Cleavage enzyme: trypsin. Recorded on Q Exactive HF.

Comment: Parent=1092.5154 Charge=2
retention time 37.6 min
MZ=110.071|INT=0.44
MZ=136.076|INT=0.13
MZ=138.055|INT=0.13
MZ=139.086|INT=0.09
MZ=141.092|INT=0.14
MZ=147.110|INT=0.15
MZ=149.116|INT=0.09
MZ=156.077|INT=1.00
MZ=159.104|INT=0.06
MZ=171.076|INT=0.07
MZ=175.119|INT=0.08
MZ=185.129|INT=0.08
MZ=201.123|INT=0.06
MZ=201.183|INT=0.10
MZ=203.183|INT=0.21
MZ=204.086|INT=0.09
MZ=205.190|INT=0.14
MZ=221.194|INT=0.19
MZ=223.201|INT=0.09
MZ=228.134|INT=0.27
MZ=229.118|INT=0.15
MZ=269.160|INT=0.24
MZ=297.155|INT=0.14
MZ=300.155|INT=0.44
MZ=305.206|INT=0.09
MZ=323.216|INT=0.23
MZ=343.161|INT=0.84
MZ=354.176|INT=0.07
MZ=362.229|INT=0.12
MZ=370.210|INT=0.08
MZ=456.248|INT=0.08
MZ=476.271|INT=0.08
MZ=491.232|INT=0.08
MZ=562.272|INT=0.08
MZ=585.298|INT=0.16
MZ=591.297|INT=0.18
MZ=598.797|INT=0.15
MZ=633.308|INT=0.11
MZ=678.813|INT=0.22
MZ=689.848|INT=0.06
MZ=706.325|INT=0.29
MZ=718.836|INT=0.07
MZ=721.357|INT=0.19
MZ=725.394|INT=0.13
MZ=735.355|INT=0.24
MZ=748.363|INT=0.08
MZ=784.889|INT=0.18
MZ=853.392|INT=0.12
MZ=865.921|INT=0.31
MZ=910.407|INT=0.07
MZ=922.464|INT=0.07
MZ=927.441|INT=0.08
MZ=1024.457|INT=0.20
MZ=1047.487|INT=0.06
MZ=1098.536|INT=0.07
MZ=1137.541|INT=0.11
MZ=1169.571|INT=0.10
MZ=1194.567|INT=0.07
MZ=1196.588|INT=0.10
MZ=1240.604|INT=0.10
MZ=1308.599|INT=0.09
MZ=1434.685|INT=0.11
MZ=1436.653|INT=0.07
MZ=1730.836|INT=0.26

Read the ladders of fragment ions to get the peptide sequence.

For the precursor at m/z 1092.5154 in charge state 2+, the neutral mass is 2183.016 Da.

y ladder, read from the C-terminal end, beginning with water plus a proton (19.018):
y1 156.077: +137.059 = H
y2 269.160: +113.083 = L/I
y3 370.210: +101.050 = T
y? 585.298: +215.088 = a gap that may be N + T, or Q + S (this step gives no order)
y? 748.363: +163.065 = Y
y? 1047.487: +299.124 = a gap of unknown composition
From the last y ion up to MH+: 1136.54 = a gap of unknown composition

Start at 1.007 (a proton) and follow the b series from the N-terminus:
b1 362.229: +361.222 = G with the terminal +304.21
b2 476.271: +114.042 = N
b3 591.297: +115.026 = D
b4 706.325: +115.028 = D
b5 853.392: +147.067 = F
b6 910.407: +57.015 = G
b7 1024.457: +114.050 = N
b8 1137.541: +113.084 = L/I
b9 1194.567: +57.026 = G
b10 1308.599: +114.032 = N
b11 1436.653: +128.054 = Q

Reading, N- to C-terminus: (itraq8)-GNDDFGNLGNQY<gap 215.088>TLH (unresolved stretches are given as masses). Mass does not tell L from I, so L stands for either.

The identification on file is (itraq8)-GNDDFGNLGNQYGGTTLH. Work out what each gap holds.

GGT accounts for the 215.088 gap (calc. 215.091).
Calculated mass 2183.019 Da; observed 2183.016 Da.

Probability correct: 99%
What each peak is: {"H immonium": 110.071, "Y immonium": 136.076, "y1": 156.077, "y2": 269.160, "b1": 362.229, "y3": 370.210, "b2": 476.271, "y6": 585.298, "b3": 591.297, "b4": 706.325, "y7": 748.363, "b5": 853.392, "b6": 910.407, "b7": 1024.457, "y10": 1047.487, "b8": 1137.541, "b9": 1194.567, "b10": 1308.599, "b11": 1436.653}